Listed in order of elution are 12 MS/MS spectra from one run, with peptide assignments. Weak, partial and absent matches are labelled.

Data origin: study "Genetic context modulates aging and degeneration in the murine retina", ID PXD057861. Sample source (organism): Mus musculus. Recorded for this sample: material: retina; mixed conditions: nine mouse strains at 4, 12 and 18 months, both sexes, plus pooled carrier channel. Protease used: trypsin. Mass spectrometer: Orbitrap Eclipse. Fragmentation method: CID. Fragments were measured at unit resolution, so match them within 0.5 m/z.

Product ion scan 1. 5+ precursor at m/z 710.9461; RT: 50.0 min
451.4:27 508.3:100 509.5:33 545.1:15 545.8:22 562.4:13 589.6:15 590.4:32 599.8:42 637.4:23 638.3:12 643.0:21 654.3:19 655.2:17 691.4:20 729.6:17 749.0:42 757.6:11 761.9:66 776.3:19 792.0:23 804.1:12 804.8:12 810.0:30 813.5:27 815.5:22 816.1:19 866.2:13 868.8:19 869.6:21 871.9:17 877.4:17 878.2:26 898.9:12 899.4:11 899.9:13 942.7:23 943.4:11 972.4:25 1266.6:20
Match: [TMTpro]-EQEGETEAEGK[TMTpro]EDEQEGETEAEGK[TMTpro]
Reliability: 99%
Competing matches: none found
Theoretical neutral mass: 3549.6900 Da | Precursor mass error: +1.2 ppm
Ions assigned: 508.3 y2; 749.0 y15+++; 813.5 y12++; 451.4 y1; 878.2 y13++; 637.4 y3; 792.0 y16+++; 815.5 y17+++; 877.4 b5; 562.4 b2; 638.3 y3 M+1

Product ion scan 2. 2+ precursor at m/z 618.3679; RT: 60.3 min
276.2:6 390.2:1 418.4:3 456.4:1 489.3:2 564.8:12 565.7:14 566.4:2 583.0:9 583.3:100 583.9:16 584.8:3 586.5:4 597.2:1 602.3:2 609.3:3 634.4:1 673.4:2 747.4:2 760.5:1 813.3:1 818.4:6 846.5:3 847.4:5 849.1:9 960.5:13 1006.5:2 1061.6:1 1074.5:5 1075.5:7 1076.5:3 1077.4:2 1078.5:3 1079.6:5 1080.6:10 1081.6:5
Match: [TMTpro]-LALASAETR
Reliability: 90%
Competing matches: none found
Theoretical neutral mass: 1234.7206 Da | Precursor mass error: +0.5 ppm
Ions assigned: 960.5 b7; 818.4 y8; 276.2 y2; 418.4 b1; 609.3 p-H2O++; 673.4 b4; 489.3 b2; 760.5 b5; 1061.6 b8

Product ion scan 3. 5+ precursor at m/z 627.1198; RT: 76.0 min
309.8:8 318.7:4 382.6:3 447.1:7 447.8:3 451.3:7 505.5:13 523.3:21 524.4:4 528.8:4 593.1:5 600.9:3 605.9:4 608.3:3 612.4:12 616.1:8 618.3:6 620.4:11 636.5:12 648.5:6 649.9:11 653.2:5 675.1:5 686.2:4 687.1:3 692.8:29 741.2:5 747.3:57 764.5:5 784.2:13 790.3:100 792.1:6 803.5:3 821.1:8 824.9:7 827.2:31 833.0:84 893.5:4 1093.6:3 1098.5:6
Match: [TMTpro]-MSIQEYELIHQDK[TMTpro]EDESC[Carbamidomethyl]LR
Reliability: 90%
Competing matches: none found
Theoretical neutral mass: 3130.5560 Da | Precursor mass error: +2.1 ppm
Ions assigned: 790.3 y16+++; 833.0 y17+++; 747.3 y15+++; 692.8 y14+++; 523.3 b2; 505.5 b2-H2O; 636.5 b3; 612.4 y12+++; 649.9 y13+++ or b8++; 618.3 b3-H2O; 764.5 b4; 893.5 b5; 524.4 b2 M+1; 608.3 a3

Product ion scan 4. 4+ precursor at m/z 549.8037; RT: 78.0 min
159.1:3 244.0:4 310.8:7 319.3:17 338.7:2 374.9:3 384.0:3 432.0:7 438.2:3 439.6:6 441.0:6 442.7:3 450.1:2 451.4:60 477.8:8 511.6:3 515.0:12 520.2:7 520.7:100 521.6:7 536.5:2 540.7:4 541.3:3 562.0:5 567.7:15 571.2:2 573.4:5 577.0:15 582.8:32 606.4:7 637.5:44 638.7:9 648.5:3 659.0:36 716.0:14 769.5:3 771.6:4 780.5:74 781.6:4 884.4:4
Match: [TMTpro]-WDYDK[TMTpro]NEWK[TMTpro]
Reliability: 99%
Competing matches: none found
Theoretical neutral mass: 2195.1833 Da | Precursor mass error: +1.1 ppm
Ions assigned: 780.5 b7++; 451.4 y1; 637.5 y2; 659.0 b5++; 319.3 y2++; 716.0 b6++; 606.4 b2; 441.0 y4++; 884.4 b4; 442.7 b4++; 769.5 b3; 159.1 imm. W

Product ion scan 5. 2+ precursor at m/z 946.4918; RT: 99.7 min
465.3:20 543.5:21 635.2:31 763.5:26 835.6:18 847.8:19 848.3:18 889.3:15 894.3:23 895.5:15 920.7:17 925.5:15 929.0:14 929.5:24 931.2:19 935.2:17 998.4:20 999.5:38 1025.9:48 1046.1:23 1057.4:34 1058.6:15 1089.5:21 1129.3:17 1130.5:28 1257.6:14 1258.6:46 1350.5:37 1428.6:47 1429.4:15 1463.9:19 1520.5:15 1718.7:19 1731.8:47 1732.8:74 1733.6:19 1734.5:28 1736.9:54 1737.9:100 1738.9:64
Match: [TMTpro]-C[Carbamidomethyl]GIQMYYELGVVR
Reliability: 90%
Competing matches: none found
Theoretical neutral mass: 1890.9657 Da | Precursor mass error: +1.8 ppm
Ions assigned: 1057.4 b6; 635.2 b3; 763.5 b4; 894.3 b5; 543.5 y5; 465.3 b1; 998.4 y8; 835.6 y7; 1129.3 y9; 1257.6 y10

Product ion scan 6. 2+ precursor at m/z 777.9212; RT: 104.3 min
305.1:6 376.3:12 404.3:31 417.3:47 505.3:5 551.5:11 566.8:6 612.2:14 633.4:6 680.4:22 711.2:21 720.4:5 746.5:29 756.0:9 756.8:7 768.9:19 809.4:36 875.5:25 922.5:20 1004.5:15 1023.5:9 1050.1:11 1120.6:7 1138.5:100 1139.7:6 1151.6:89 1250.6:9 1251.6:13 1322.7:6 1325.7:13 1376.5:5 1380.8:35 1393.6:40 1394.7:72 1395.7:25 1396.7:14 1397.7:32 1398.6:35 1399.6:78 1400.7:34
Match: [TMTpro]-VFEELTDIER
Reliability: 99%
Competing matches: none found
Theoretical neutral mass: 1553.8262 Da | Precursor mass error: +1.1 ppm
Ions assigned: 1138.5 b7; 1151.6 y9; 417.3 y3; 809.4 b4; 1380.8 b9; 404.3 b1; 746.5 y6; 875.5 y7; 680.4 b3; 922.5 b5; 768.9 p-H2O++; 1004.5 y8; 1251.6 b8; 376.3 a1; 551.5 b2; 1023.5 b6; 1120.6 b7-H2O; 633.4 y5; 1139.7 b7 M+1

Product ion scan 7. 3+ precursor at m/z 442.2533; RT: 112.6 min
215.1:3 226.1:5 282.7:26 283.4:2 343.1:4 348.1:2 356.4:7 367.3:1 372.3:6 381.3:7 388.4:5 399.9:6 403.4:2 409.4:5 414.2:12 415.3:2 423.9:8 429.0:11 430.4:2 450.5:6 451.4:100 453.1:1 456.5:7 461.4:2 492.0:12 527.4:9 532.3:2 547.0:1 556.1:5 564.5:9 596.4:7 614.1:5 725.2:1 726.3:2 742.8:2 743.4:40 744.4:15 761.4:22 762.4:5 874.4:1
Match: [Acetyl]-GDQALSFLK[TMTpro]
Reliability: 99%
Competing matches: none found
Theoretical neutral mass: 1323.7359 Da | Precursor mass error: +1.6 ppm
Ions assigned: 451.4 y1; 743.4 b7-H2O; 282.7 y2++; 761.4 b7; 744.4 b7-H2O M+1; 492.0 y6++; 414.2 b4; 429.0 b8-H2O++; 564.5 y2; 527.4 b5; 356.4 y3++; 381.3 b7++; 456.5 y5++; 399.9 y4++; 372.3 b7-H2O++; 556.1 y7++; 762.4 b7 M+1; 343.1 b3; 215.1 b2; 415.3 b4 M+1; 874.4 b8

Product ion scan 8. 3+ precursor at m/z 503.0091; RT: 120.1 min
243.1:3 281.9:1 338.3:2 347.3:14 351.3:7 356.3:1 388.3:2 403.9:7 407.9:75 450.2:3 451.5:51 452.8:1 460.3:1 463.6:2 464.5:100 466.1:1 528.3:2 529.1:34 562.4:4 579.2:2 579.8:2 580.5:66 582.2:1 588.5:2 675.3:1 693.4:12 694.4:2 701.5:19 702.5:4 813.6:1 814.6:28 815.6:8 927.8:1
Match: [TMTpro]-VALLLLEK[TMTpro]
Reliability: 99%
Competing matches: none found
Theoretical neutral mass: 1506.0042 Da | Precursor mass error: +0.8 ppm
Ions assigned: 464.5 b6++; 407.9 b5++; 580.5 y2; 451.5 y1; 529.1 b7++; 814.6 b5; 701.5 b4; 347.3 y3++; 693.4 y3; 815.6 b5 M+1; 403.9 y4++; 351.3 b4++; 702.5 b4 M+1; 562.4 y2-H2O; 588.5 b3; 694.4 y3 M+1; 927.8 b6

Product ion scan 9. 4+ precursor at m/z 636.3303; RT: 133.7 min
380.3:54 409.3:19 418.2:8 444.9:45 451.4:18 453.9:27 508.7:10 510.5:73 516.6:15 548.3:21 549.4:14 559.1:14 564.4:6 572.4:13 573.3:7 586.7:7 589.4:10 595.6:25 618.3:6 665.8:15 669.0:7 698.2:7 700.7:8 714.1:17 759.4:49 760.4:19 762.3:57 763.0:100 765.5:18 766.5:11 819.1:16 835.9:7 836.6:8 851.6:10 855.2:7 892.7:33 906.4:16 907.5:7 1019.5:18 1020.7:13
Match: [TMTpro]-GEEQSAIPYFPFIPDQPFR
Reliability: 90%
Competing matches: none found
Theoretical neutral mass: 2541.2865 Da | Precursor mass error: +2.2 ppm
Ions assigned: 510.5 y8++ or b7++; 762.3 y12++ or b11++; 380.3 y6++; 759.4 y6; 892.7 b13++; 453.9 b6++; 760.4 y6 M+1; 1019.5 y8 or b7; 714.1 y11++ or b10++; 819.1 y13++; 906.4 b6; 418.2 b5++; 907.5 b6 M+1; 835.9 b12++

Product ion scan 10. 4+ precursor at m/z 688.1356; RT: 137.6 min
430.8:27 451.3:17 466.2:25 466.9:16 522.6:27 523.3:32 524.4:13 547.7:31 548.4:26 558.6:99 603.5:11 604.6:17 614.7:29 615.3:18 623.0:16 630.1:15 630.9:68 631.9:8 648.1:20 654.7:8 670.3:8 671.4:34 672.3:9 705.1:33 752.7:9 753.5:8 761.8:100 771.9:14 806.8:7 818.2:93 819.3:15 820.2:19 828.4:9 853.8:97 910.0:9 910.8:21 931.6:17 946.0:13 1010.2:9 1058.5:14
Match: [TMTpro]-GQIQEAIALINSLHPELLDTNR
Reliability: 99%
Competing matches: none found
Theoretical neutral mass: 2748.5095 Da | Precursor mass error: +1.4 ppm
Ions assigned: 761.8 y13++; 558.6 b8++; 853.8 y15++; 818.2 y14++; 630.9 y17+++; 671.4 b10++; 705.1 y12++; 547.7 y9++; 430.8 y7++ or b5++; 648.1 y11++; 931.6 b6; 604.6 y10++; 771.9 b12++; 946.0 y17++ or b15++; 603.5 b3; 828.4 b13++; 1010.2 y18++ or b16++; 910.0 y16++

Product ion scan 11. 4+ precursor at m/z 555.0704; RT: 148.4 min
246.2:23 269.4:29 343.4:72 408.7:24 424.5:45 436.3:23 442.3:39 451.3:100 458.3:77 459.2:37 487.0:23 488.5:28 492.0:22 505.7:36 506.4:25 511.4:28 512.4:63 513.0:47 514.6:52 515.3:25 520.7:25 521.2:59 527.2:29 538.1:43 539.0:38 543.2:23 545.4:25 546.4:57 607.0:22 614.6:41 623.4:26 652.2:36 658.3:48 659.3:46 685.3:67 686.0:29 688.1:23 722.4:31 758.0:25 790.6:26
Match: [TMTpro]-VVLAEVIQAFSAPENAVR
Reliability: 60%
Competing matches: none found
Ions assigned: 343.4 y6++; 685.3 y6; 614.6 b9++; 652.2 y12++; 688.1 b10++

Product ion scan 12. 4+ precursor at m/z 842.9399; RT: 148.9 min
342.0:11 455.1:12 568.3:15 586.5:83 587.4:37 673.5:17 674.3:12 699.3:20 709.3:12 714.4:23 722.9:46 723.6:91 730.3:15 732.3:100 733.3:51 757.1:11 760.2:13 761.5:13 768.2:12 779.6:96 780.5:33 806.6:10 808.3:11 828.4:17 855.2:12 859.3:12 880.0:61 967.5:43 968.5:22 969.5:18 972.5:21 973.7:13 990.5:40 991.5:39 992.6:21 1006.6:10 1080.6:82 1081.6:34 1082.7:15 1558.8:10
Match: [TMTpro]-APLPPPLPEEVIPQPDSSLEILPEDEDGA
Reliability: 60%
Competing matches: none found
Ions assigned: 732.3 y7; 779.6 b12++; 586.5 b3; 733.3 y7 M+1; 722.9 b11++; 990.5 b7; 587.4 b3 M+1; 714.4 y7-H2O; 972.5 b7-H2O; 673.5 b10++; 568.3 b3-H2O; 973.7 b7-H2O M+1